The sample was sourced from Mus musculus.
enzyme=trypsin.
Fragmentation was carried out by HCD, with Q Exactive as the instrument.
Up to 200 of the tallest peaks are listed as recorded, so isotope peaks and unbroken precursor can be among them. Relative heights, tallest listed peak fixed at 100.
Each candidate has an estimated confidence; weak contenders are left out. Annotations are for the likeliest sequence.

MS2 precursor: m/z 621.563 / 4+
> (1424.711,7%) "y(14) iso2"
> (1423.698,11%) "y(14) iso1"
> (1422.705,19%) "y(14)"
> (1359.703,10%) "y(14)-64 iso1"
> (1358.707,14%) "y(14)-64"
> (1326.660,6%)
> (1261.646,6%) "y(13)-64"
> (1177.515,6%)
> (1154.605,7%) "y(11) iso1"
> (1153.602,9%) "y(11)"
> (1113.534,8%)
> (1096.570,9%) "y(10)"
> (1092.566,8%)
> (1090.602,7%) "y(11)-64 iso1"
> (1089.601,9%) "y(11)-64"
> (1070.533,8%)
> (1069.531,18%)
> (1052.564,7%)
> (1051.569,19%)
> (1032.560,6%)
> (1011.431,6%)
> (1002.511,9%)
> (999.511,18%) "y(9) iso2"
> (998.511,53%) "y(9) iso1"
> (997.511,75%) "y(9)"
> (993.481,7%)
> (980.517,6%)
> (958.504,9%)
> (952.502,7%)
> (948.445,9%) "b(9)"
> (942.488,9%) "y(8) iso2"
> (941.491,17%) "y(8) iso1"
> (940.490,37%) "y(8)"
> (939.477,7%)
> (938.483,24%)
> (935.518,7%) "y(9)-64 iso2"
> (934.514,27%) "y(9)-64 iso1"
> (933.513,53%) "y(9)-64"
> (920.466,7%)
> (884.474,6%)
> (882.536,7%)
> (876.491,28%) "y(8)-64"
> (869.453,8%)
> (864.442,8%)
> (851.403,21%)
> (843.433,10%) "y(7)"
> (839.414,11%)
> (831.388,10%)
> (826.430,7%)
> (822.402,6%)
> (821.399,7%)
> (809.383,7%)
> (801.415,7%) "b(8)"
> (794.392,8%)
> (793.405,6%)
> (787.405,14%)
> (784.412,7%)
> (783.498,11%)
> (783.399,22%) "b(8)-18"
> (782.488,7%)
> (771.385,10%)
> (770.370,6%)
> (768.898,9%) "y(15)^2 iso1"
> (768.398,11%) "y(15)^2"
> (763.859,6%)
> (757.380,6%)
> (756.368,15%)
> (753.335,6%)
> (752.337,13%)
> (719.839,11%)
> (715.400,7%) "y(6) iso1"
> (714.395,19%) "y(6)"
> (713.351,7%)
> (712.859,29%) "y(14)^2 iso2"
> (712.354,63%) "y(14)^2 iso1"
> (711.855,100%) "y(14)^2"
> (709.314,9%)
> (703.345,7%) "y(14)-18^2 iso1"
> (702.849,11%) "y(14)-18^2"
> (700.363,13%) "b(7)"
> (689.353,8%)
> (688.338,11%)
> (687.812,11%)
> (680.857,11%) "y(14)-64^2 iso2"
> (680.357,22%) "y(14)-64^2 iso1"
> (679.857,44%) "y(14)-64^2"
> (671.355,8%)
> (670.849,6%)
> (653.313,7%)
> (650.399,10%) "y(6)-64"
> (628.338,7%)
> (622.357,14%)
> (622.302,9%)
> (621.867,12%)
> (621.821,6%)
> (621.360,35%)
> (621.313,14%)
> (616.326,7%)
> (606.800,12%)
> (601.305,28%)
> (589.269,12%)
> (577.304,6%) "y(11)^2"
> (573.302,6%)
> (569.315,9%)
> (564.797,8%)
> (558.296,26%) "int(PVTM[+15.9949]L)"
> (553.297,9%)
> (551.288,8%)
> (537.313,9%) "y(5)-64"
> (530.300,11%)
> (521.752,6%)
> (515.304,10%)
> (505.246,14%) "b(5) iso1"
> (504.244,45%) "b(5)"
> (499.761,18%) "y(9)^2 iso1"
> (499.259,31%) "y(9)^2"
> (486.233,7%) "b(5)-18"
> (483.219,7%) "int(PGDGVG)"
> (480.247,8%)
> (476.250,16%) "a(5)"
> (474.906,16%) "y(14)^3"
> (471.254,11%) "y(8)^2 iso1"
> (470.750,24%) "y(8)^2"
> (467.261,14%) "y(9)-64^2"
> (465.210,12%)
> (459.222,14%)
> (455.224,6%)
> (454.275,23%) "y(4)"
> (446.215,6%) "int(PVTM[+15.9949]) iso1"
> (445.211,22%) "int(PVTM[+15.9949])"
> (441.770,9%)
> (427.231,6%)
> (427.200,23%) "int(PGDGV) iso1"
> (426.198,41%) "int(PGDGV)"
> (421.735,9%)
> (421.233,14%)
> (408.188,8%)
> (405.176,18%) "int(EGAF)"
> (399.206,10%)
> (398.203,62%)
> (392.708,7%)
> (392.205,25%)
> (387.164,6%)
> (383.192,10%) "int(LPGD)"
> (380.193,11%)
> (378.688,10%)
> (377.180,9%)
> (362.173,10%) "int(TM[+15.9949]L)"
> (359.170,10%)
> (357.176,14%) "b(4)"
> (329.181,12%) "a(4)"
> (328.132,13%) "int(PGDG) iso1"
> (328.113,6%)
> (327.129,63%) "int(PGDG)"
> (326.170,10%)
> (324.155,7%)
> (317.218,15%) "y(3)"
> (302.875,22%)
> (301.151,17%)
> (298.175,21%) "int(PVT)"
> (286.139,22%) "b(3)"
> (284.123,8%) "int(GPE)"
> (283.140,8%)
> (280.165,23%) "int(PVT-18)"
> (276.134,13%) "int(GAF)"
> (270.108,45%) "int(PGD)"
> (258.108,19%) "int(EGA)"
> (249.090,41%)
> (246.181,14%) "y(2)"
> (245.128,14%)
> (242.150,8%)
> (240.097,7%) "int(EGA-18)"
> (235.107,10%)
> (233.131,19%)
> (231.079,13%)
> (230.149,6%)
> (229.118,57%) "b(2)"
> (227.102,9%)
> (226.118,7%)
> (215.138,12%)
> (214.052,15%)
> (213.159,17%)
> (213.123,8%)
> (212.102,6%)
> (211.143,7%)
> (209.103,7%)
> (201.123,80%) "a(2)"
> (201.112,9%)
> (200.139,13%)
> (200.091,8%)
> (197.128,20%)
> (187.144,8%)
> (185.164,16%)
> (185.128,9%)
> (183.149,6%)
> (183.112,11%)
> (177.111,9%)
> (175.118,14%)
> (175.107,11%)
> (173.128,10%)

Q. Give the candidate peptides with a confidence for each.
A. VEGAFPVTM[+15.9949]LPGDGVGPELM[+15.9949]HAVK
Estimated confidence: 99%
Could also be: -

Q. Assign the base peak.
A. At m/z 711.855: y(14)^2, corresponding to the last 14 residues (PGDGVGPELMHAVK), charge 2+.

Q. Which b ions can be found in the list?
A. b2, b3, b4, b5, b7, b8 and b9.

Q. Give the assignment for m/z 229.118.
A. The ion b(2) gives the peak at m/z 229.118; it corresponds to the first 2 residues (VE), charge 1+.

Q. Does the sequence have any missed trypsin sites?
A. No missed sites.